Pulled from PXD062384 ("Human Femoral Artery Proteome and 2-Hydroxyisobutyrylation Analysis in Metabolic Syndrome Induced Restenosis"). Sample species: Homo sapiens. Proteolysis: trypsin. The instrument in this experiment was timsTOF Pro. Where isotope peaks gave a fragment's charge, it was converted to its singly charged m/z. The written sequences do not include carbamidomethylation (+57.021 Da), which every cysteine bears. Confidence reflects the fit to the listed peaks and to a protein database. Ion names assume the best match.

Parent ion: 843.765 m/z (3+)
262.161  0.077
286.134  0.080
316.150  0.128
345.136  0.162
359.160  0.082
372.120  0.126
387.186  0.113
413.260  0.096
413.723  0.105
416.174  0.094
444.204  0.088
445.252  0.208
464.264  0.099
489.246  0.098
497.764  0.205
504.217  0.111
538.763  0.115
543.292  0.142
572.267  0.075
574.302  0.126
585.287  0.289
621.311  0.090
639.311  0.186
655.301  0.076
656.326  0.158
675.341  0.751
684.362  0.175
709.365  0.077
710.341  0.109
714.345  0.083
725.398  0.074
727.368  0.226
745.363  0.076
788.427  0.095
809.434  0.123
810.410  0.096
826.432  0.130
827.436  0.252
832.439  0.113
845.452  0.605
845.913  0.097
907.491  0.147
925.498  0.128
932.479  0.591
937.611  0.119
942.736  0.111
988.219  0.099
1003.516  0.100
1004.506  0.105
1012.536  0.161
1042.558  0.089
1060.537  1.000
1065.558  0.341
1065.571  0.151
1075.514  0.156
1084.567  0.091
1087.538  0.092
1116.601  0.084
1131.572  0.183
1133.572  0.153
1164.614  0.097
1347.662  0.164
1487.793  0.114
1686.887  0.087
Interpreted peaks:
445.25 y4
675.34 y6 +TE
788.43 y7 +I
845.45 y8 +G
932.48 y9 +S
1003.52 y10 +A
1060.54 y11 +G
1131.57 y12 +A
1347.66 y14 +SE
656.33 b6
727.37 b7 +A
826.43 b8 +V
925.50 b9 +V
1012.54 b10 +S
827.44 y8-H2O
1087.54 y23-NH3²⁺
710.34 b7-NH3
907.49 b9-H2O
1065.56 b11-H2O
316.15 internal VSE
387.19 internal SEAV
585.29 internal PTSEAV
Sequence: QLPTSEAVVSAVSEAGASGITEAQAR - almost certain, 99%
Mods: none | Monoisotopic mass: 2528.2718 Da | Bonds covered: 14 of 25 | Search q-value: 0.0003 | Neutral mass: 2528.273 Da